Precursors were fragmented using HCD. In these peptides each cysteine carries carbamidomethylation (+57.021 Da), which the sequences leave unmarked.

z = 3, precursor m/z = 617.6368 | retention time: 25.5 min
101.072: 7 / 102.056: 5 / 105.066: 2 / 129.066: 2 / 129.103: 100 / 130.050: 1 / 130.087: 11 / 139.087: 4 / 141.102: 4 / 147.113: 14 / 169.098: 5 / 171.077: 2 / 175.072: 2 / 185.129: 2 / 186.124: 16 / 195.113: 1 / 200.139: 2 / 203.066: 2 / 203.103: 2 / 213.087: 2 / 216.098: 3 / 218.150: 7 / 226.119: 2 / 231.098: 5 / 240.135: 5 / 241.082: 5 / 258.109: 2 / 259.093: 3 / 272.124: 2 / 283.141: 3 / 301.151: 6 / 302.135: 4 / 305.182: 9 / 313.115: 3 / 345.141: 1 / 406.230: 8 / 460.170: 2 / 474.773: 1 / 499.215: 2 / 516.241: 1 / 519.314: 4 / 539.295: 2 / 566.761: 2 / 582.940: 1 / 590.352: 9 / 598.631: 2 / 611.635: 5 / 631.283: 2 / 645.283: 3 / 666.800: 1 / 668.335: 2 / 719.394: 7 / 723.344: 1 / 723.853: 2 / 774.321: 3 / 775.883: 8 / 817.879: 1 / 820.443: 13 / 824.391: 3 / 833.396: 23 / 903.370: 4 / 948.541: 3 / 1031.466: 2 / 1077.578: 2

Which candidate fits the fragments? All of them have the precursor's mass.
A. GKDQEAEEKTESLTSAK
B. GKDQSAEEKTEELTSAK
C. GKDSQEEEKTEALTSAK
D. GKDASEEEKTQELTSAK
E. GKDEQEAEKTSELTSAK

Candidate C, GKDSQEEEKTEALTSAK. In terms of matched b and y ions, the counts are 11 for A, 13 for B, 26 for C, 11 for D and 11 for E.

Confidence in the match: very strong, 99%
Explained peaks: 129.103 -> y1-H2O, 833.396 -> y15^2, 186.124 -> b2, 147.113 -> y1, 820.443 -> y8, 130.087 -> y1-NH3, 590.352 -> y6, 305.182 -> y3, 775.883 -> y14^2, 406.230 -> y4, 719.394 -> y7, 101.072 -> immonium Q, 218.150 -> y2, 301.151 -> b3, 102.056 -> immonium E, 611.635 -> precursor-H2O^3, 231.098 -> int TE, 169.098 -> b2-NH3, 241.082 -> int EE-H2O, 519.314 -> y5, 302.135 -> int TEA, 903.370 -> b8, 283.141 -> b3-H2O, 948.541 -> y9, 216.098 -> int SQ, 259.093 -> int EE, 824.391 -> y15-H2O^2, 645.283 -> b6, 774.321 -> b7, 203.103 -> int TE-CO, 723.853 -> y13-NH3^2, 460.170 -> int DSQE, 258.109 -> int QE, 1031.466 -> b9, 668.335 -> y12^2, 539.295 -> y10^2, 1077.578 -> y10, 598.631 -> y16^3, 631.283 -> b11^2, 175.072 -> int DS-CO, 200.139 -> y2-H2O, 203.066 -> int DS, 566.761 -> b10^2, 185.129 -> int AL, 213.087 -> int TE-H2O, 499.215 -> b5-NH3, 345.141 -> int SQE, 666.800 -> b12^2, 474.773 -> y9^2, 516.241 -> b5, 723.344 -> b13^2